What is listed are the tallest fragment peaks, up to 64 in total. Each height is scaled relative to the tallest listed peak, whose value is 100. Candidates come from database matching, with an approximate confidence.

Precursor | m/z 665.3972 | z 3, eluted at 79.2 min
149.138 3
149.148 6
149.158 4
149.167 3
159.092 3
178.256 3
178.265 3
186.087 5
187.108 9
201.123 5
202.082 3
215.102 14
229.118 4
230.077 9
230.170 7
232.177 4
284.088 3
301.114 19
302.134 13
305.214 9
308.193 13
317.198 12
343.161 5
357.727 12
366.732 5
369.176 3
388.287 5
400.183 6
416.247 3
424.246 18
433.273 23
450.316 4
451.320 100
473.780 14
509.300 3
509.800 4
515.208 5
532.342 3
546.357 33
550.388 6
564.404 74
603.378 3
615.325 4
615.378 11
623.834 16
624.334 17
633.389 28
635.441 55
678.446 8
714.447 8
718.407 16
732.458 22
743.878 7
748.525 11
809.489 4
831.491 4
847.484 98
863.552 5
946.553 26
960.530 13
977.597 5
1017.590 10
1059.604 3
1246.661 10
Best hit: (+304.21)-QISVDVANDLALK(+304.21), probability 0.99
Modified residues: a TMTpro tag on the N-terminus and a TMTpro tag on K13 | Elemental formula: C76[13C]14H154N18[15N]4O27 | Calculated monoisotopic mass: 1993.1705 Da | Mass error: -0.4 ppm | Intensity explained: 72% | Precursor neutral mass: 1993.170 Da
What each peak is: 186.087 AN internal | 187.108 SV internal | 201.123 IS internal | 202.082 ND-CO internal | 215.102 VD internal | 229.118 DL internal | 230.077 ND internal | 301.114 AND internal | 302.134 SVD internal | 305.214 cleaved tag | 343.161 NDL internal | 400.183 DVAN internal | 433.273 b1 | 451.320 y1 | 546.357 b2 | 564.404 y2 | 615.378 b3-H2O | 633.389 b3 | 635.441 y3 | 714.447 b4-H2O | 732.458 b4 | 748.525 y4 | 847.484 b5 | 863.552 y5 | 946.553 b6 | 977.597 y6 | 1017.590 b7 | 1246.661 b9

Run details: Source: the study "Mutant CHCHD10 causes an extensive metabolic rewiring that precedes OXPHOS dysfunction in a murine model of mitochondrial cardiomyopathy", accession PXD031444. This one is from Mus musculus. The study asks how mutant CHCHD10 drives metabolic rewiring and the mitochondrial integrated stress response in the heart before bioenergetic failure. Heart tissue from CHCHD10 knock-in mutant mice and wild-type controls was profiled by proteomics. Sample details: material: heart. Cleaved with trypsin. Spectra were recorded on Orbitrap Fusion Lumos using HCD fragmentation.